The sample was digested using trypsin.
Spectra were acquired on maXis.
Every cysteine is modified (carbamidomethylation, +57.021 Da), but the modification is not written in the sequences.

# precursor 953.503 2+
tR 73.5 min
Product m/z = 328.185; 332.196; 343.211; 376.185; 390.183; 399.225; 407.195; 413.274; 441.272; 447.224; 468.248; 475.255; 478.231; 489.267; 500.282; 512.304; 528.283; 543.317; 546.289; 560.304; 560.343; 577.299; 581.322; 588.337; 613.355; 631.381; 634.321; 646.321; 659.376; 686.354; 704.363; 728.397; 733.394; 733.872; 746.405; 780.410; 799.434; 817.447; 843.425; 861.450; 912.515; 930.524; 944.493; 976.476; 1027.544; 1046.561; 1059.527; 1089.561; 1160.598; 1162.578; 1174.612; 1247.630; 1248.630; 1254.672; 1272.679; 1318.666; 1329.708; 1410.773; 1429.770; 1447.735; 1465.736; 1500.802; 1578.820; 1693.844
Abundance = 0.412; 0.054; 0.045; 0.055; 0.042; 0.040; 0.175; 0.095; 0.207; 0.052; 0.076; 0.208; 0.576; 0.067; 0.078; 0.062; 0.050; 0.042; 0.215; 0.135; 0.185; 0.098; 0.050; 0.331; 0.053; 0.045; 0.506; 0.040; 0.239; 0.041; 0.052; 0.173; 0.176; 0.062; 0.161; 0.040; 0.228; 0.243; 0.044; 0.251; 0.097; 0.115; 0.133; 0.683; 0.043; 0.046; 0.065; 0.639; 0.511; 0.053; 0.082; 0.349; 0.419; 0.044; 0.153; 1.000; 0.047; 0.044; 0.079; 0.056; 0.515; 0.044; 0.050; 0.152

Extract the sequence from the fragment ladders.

Precursor m/z = 953.503, charge = 2+, neutral mass = 1904.991 Da.

y ladder (C-terminus first), start = water + proton (19.018):
y? 407.195: +388.177 = a gap that this step does not resolve
y? 478.231: +71.036 = A
y? 577.299: +99.068 = V
y? 634.321: +57.022 = G
y? 733.394: +99.073 = V
y? 861.450: +128.056 = Q
y? 976.476: +115.026 = D
y? 1089.561: +113.085 = L/I
y? 1160.598: +71.037 = A
y? 1247.630: +87.032 = S
y? 1318.666: +71.036 = A
y? 1465.736: +147.070 = F
y? 1578.820: +113.084 = L/I
y? 1693.844: +115.024 = D
Delta (MH+ - last y): 212.15 = tentatively L/I + V, order unknown

b series, reading in from the N-terminus, initial value a proton (1.007):
b? 328.185: +327.178 = a gap that this step does not resolve
b? 441.272: +113.087 = L/I
b? 588.337: +147.065 = F
b? 659.376: +71.039 = A
b? 746.405: +87.029 = S
b? 817.447: +71.042 = A
b? 930.524: +113.077 = L/I
b? 1272.679: +342.155 = a gap that this step does not resolve
b? 1329.708: +57.029 = G

From these steps alone: <gap 212.15>DLFASALDQVGVA<gap 388.177>. Leu and Ile weigh the same, so both are written L.

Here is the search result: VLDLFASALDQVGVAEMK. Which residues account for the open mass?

VL accounts for the 212.15 gap (calc. 212.152).
EMK accounts for the 388.177 gap (calc. 388.178).
Its calculated mass is 1904.992 Da, and the precursor gives 1904.991.

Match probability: 99%
Explained peaks: 1318.666 y13, 976.476 y9, 1089.561 y10, 478.231 y4, 1465.736 y14, 1160.598 y11, 634.321 y6, 1248.630 y12 13C, 328.185 b3, 1247.630 y12, 588.337 b5, 861.450 y8, 817.447 b8, 659.376 b6, 799.434 b8-18, 441.272 b4, 560.343 a5, 733.394 y7, 407.195 y3, 728.397 b7-18, 746.405 b7, 1272.679 b12, 1693.844 y16, 944.493 p-18(2+), 930.524 b9, 577.299 y5, 912.515 b9-18, 413.274 a4, 489.267 internal LDLF, 1447.735 y14-18, 376.185 internal DLF, 332.196 internal LFA, 447.224 internal DLFA, 1578.820 y15, 1329.708 b13, 631.381 a6, 1254.672 b12-18, 1410.773 b14-18, 1027.544 b10-18